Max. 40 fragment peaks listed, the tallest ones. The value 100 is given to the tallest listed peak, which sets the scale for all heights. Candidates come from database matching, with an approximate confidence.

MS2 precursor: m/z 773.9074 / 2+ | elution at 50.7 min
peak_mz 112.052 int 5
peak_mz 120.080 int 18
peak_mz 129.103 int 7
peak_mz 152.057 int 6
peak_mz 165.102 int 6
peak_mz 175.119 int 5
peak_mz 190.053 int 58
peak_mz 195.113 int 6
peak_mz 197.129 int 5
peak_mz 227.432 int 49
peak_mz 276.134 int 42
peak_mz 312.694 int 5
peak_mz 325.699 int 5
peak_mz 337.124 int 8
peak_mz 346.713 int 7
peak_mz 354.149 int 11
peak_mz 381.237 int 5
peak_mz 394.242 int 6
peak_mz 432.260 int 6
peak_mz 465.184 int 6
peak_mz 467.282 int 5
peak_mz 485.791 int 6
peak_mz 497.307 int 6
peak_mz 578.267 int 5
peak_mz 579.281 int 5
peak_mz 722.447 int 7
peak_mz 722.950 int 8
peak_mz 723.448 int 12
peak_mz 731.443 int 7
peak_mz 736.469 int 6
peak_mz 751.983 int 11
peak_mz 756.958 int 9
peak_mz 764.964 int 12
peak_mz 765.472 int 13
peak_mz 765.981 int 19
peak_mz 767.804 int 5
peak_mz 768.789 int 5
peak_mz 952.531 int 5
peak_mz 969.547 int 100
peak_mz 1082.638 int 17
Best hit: (ac)-M(ox)FQLPVNNLGSLR
Match confidence: 0.99
Modifications: acetylation on the N-terminus and oxidation on M1 | Formula: C68H111N19O20S | Precursor mass error: +1.9 ppm | Matched intensity: 52% | Cleavages seen: 6 of 12 | Protein: Activity-dependent neuroprotector homeobox protein (ADNP, Q9H2P0) | Organism: Homo sapiens | Observed mass: 1545.800 Da | Residues the ladder does not order: P5-L9, G10-L12
Assignments:
120.080,F immonium
175.119,y1
190.053,b1
197.129,PV internal
276.134,FQ internal
337.124,b2
432.260,y4
465.184,b3
578.267,b4
952.531,y9-NH3
969.547,y9
1082.638,y10

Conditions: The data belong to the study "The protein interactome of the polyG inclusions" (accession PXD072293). Species sampled: Homo sapiens. Recorded for this sample: strain: HEK293T; material: cells; genotype: nuclear polyG-EGFP overexpression; treatment: transfection with polyG-EGFP plasmid; time: 48 hours post transfection; extract: purified sarcosyl-insoluble inclusion fraction. Protein digestion was performed with trypsin. Data were collected with HCD fragmentation on timsTOF Pro.